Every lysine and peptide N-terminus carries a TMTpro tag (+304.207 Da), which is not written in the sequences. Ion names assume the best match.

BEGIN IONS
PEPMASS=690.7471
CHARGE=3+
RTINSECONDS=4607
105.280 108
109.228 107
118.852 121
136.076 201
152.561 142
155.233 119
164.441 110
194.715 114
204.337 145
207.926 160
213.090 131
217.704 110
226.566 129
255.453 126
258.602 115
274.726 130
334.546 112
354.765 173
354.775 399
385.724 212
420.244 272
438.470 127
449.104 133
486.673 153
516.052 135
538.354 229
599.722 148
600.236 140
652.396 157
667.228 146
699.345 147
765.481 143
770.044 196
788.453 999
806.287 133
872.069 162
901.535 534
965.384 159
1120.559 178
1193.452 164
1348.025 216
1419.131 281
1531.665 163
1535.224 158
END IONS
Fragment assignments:
mz,ion
538.354,y_2 +SK
652.396,y_3 +N
765.481,y_4 +I
420.244,b_1 +D
788.453,b_5
901.535,b_6 +I
136.076,Imm-Y
Proposed peptides:
1. DPLTGILYQINSK [0.99]
PTMs: only the fixed ones
Elemental formula: C82[13C]14H158N18[15N]4O27
Monoisotopic mass: 2069.2018 Da
Precursor error: +8.5 ppm
Protein: Macrophage mannose receptor 1 (Mrc1, Q61830)
Protein positions: 223-235
Taxon: Mus musculus
Residues whose order the peaks leave open: P2-G5, L7-Q9, S12-K13

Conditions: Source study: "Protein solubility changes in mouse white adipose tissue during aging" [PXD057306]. Taxonomy: Mus musculus. Sample conditions: run type: fraction series; material: white adipose tissue; fraction: basic pH reverse phase fraction 12. Digestion: trypsin. The instrument was Q Exactive HF, and the fragmentation method was HCD.